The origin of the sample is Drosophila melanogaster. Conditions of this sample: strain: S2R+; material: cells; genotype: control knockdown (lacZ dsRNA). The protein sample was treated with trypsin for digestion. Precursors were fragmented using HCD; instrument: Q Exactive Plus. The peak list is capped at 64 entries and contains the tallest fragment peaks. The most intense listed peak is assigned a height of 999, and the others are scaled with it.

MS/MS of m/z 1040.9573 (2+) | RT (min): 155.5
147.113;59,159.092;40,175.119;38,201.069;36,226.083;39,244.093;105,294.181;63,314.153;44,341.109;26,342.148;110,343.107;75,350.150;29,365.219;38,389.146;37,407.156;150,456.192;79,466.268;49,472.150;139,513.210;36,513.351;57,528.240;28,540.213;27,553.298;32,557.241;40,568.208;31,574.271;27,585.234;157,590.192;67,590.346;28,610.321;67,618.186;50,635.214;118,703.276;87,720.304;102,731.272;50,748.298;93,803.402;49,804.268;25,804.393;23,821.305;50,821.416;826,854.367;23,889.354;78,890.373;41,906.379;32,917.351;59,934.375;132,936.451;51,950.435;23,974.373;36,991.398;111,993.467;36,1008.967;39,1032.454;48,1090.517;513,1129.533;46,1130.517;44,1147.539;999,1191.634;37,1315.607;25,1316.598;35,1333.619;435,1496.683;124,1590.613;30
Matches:
* LC(nem)NEYWGPGDPNGSTAFK, 0.99
Modified residues: N-ethylmaleimide on C2
Formula: C93H129N23O30S
Theoretical neutral mass: 2079.8996 Da
Precursor error: +0.2 ppm
Explained intensity: 87%
Bonds covered: 15 of 17
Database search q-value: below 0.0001
Protein: Nuclear pore complex protein Nup205 (Nup205, Q8IQV9)
Location: 479-496
Neutral mass: 2079.900 Da
Residues the ladder does not order: L1-C2, P11-N12
Ions assigned: y1 (147.11) | immonium W (159.09) | NE-H2O internal (226.08) | NE internal (244.09) | y2 (294.18) | a2 (314.15) | b2 (342.15) | C(nem)N internal (343.11) | YW internal (350.15) | y3 (365.22) | NEY-H2O internal (389.15) | NEY internal (407.16) | b3 (456.19) | y4 (466.27) | C(nem)NE internal (472.15) | PNGSTA internal (528.24) | y5 (553.30) | a4 (557.24) | b4-NH3 (568.21) | y12^2 (574.27) | b4 (585.23) | y6 (610.32) | C(nem)NEY internal (635.21) | a5 (720.30) | b5-NH3 (731.27) | b5 (748.30) | y8-H2O (803.40) | y8-NH3 (804.39) | y8 (821.42) | a6 (906.38) | b6-NH3 (917.35) | b6 (934.38) | y9 (936.45) | b7-NH3 (974.37) | b7 (991.40) | y10 (993.47) | precursor-NH3^2 (1032.45) | y11 (1090.52) | y12-H2O (1129.53) | y12-NH3 (1130.52) | y12 (1147.54) | y13-H2O (1315.61) | y13-NH3 (1316.60) | y13 (1333.62) | y14 (1496.68)